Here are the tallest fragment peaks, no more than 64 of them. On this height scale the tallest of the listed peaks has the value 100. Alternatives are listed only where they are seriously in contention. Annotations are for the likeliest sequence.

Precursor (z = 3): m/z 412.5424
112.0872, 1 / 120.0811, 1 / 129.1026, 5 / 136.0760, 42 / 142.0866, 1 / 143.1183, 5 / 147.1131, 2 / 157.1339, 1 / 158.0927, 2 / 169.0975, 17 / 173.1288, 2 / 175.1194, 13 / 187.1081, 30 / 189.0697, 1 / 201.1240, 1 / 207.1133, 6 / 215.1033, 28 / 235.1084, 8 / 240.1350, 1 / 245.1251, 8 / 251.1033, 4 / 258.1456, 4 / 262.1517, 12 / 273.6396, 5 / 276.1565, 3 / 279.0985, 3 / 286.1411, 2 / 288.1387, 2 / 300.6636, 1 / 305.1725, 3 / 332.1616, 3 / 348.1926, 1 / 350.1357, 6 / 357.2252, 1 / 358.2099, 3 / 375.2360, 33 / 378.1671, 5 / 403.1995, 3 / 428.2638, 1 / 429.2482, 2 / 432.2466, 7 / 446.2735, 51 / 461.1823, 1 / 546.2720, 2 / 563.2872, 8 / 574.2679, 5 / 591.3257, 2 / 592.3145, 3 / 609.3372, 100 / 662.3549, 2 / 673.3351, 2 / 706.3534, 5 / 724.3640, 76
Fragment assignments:
mz,ion
129.1026,y1-H2O+
147.1131,y1+
258.1456,y2-H2O+
276.1565,y2+
432.2466,y4+
461.1823,b4+
546.2720,a5+
563.2872,y5+
574.2679,b5+
662.3549,y6+
673.3351,b6+
Peptide: C(cam)KDGIVMGVEK, good
Mods: carbamidomethylation on C1; Chemical formula: C51H90N14O17S2; Monoisotopic mass: 1234.6050 Da; Matched intensity: 8%; Residues whose order the peaks leave open: C1-G4, G8-V9
Looks chimeric with: VDYAISR [z=2] - y1+ 175.1194, b2+ 215.1033, y2+ 262.1517, y3+ 375.2360, b3+ 378.1671, y4+ 446.2735, y5+ 609.3372, y6+ 724.3640

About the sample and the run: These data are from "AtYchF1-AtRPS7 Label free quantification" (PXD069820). The biological material was derived from Arabidopsis thaliana. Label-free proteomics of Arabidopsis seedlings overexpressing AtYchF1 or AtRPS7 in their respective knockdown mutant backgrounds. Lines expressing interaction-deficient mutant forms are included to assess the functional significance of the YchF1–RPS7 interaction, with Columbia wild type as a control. Total protein from 11-day-old whole seedlings, chloroform-methanol precipitation, urea lysis, DTT/iodoacetamide, overnight tryptic digestion, C18 desalting; label-free LC-MS/MS on an Orbitrap Fusion Lumos. The sample: material: whole seedlings; time: 11 days old. Protein digestion was performed with trypsin. The fragmentation method was HCD, and the measurements were made on Orbitrap Fusion Lumos.